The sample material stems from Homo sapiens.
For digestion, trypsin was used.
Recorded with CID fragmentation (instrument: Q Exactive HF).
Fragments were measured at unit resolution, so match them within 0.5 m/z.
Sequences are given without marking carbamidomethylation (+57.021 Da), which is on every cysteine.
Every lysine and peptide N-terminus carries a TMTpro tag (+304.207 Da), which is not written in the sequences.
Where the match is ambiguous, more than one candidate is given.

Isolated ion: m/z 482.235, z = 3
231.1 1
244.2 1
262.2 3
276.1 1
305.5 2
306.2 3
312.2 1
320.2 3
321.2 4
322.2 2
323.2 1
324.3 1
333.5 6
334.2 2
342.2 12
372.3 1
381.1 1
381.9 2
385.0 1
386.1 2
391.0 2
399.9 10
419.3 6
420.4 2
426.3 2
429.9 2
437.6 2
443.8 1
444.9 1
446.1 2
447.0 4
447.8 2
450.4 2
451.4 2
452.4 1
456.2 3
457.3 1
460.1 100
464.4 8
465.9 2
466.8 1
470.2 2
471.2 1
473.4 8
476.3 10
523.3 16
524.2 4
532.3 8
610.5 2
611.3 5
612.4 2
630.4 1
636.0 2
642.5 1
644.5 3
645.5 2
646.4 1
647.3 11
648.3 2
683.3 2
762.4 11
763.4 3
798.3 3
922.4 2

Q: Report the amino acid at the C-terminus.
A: R, that is, arginine.

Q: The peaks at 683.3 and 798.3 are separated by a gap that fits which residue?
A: That is a gap of 115.0, so it matches aspartate (D) (residue mass 115.0).

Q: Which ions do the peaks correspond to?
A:
| m/z | ion |
|---|---|
| 262.2 | y4²⁺ |
| 342.2 | y5²⁺ |
| 381.9 | b4²⁺ |
| 399.9 | y6²⁺ |
| 419.3 | b1 |
| 420.4 | b1 13C |
| 476.3 | prec-H2O³⁺ |
| 523.3 | y4 |
| 524.2 | y4 13C |
| 532.3 | b2 |
| 636.0 | b8²⁺ |
| 647.3 | b3 |
| 648.3 | b3 13C |
| 683.3 | y5 |
| 762.4 | b4 |
| 763.4 | b4 13C |
| 798.3 | y6 |

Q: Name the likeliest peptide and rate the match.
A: NIDDCPNHR
Match confidence: 99%

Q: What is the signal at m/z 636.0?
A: The signal at m/z 636.0 corresponds to b8²⁺, namely the first 8 residues (NIDDCPNH), charge 2+.